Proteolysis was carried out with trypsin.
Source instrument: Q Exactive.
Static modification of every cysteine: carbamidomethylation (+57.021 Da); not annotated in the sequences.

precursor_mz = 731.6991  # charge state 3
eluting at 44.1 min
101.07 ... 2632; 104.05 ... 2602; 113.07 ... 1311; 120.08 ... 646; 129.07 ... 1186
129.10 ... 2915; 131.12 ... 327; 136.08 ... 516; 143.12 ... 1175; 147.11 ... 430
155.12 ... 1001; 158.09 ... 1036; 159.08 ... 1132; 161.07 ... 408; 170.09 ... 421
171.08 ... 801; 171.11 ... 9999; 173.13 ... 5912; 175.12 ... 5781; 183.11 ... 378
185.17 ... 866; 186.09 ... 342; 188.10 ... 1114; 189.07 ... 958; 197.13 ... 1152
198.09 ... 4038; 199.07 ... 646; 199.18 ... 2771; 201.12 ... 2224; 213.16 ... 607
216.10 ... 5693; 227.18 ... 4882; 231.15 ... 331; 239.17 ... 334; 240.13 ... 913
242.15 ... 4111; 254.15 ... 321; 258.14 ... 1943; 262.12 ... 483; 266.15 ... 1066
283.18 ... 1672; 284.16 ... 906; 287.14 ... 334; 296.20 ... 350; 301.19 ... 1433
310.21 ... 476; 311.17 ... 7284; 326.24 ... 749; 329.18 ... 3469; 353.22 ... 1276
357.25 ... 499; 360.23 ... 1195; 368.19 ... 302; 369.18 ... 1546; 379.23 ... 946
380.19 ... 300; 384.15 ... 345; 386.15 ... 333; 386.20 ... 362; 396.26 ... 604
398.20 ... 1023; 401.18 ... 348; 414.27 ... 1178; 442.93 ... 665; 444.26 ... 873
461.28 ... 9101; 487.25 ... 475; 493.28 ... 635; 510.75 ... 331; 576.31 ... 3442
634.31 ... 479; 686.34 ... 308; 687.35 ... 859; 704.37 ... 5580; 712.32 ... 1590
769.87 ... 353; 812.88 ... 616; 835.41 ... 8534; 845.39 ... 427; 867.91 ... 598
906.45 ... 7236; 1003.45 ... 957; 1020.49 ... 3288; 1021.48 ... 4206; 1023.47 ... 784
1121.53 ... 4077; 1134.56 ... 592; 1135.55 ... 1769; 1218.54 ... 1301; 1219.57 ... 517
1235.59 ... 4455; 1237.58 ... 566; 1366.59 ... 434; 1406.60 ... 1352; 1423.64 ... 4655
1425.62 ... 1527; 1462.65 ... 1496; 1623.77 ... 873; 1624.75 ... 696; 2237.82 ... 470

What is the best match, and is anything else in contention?
IGASIQSIGMNTNAMQDTGKR
ID confidence: high, 99%
Could also be: none found

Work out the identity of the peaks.
Q immonium 101.07, M immonium 104.05, internal GA 129.07, a2 143.12, y1-17 158.09, internal AS 159.08, internal GM-28 161.07, b2 171.11, internal SI-28 173.13, y1 175.12, internal SI-18 183.11, internal NA 186.09, internal QS-28 188.10, internal GM 189.07, internal QS-18 198.09, internal SI 201.12, internal QS 216.10, y4^2+ 231.15, internal SIG-18 240.13, b3 242.15, internal SIG 258.14, internal TNA 287.14, a4 301.19, b4-18 311.17, b4 329.18, y3 360.23, internal QSIG 386.20, internal NTNA 401.18, y4-17 444.26, y4 461.28, y9^2+ 510.75, y5 576.31, y6-17 687.35, y6 704.37, y13^2+ 712.32, y7 835.41, y16-17^2+ 867.91, y8 906.45, y9-17 1003.45, y9 1020.49, y10 1121.53, y11-17 1218.54, y11 1235.59, y13-17 1406.60, y13 1423.64, y15 1623.77

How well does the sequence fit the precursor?
Error in ppm: +3.5 (calculated m/z 731.6965).

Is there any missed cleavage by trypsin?
1 left uncut: after K20.

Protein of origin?
HAMP domain-containing protein (FUT82_05875, A0AAE6M7A9, Treponema phagedenis), residues 370 to 390; the same sequence is also encoded elsewhere (other genes: 1).

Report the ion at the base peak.
m/z 171.11, ion b2, the first 2 residues (IG), charge 1+.